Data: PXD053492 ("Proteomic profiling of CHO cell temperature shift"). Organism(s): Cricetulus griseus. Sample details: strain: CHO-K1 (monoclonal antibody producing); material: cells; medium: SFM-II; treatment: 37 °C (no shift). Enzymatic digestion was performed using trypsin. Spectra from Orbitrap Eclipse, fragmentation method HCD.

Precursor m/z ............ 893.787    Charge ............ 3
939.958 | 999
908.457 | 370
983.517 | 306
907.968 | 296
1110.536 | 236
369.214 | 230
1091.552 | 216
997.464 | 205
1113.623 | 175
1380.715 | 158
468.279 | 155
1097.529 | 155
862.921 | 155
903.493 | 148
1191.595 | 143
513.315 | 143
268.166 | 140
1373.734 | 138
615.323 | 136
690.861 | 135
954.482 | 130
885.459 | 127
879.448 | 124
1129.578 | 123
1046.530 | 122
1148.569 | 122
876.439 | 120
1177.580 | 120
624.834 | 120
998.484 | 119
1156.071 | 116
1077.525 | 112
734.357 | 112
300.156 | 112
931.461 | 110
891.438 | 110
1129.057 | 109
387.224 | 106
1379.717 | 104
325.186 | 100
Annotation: 513.315 -> y4, 876.439 -> y7 +SM(+15.99)E, 1110.536 -> y9 +PH, 862.921 -> y14 2+, 891.438 -> y15 2+ +G, 939.958 -> y16 2+ +P, 997.464 -> y17 2+ +D, 1097.529 -> y19 2+ +SL, 387.224 -> b4, 907.968 -> y16-CH4SO 2+, 931.461 -> y16-NH3 2+, 268.166 -> b3-H2O, 369.214 -> b4-H2O, 468.279 -> b5-H2O
Call: ATLTVSLDPGPLEQFPHSM(+15.99)EPQLR - 0.90
Modified residues: oxidation on M19 | Chemical formula: C118H187N31O38S | Explained intensity: 45% | Backbone bonds with an ion: 9 of 23 | Measured neutral mass: 2678.339 Da